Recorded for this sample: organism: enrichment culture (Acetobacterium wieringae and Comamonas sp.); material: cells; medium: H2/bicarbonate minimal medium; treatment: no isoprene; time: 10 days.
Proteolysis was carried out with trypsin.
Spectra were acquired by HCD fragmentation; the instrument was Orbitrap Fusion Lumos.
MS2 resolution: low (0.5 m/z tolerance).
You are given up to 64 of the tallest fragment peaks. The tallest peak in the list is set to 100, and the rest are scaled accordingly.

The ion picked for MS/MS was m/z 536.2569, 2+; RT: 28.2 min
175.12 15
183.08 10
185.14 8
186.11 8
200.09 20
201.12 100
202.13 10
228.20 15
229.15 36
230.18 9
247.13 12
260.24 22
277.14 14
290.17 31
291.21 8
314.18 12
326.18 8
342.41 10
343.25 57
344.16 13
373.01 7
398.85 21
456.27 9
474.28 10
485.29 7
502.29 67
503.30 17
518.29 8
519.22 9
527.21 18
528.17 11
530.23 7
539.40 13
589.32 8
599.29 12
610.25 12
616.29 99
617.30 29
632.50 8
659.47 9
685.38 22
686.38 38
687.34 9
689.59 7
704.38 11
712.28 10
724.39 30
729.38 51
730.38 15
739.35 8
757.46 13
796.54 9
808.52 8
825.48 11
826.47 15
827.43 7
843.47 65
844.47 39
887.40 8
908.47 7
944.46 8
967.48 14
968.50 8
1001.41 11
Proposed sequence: DLNINPDDR - 99%
PTMs: none | Molecular formula: C43H70N14O18 | Calculated mass: 1070.4993 Da | Precursor error: -0.0 ppm | Bonds covered: 6 of 8 | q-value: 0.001 | Stretches of unproven order: D1-L2, P6-D7
Identified fragments: {"175.12": "y1 +R", "290.17": "y2 +D", "502.29": "y4 +PD", "616.29": "y5 +N", "729.38": "y6 +I", "843.47": "y7 +N", "229.15": "b2 +DL", "343.25": "b3 +N", "456.27": "b4 +I", "485.29": "y4-NH3", "599.29": "y5-NH3", "326.18": "b3-NH3", "201.12": "a2", "527.21": "precursor-H2O^2", "503.30": "y4 M+1", "617.30": "y5 M+1", "730.38": "y6 M+1", "844.47": "y7 M+1"}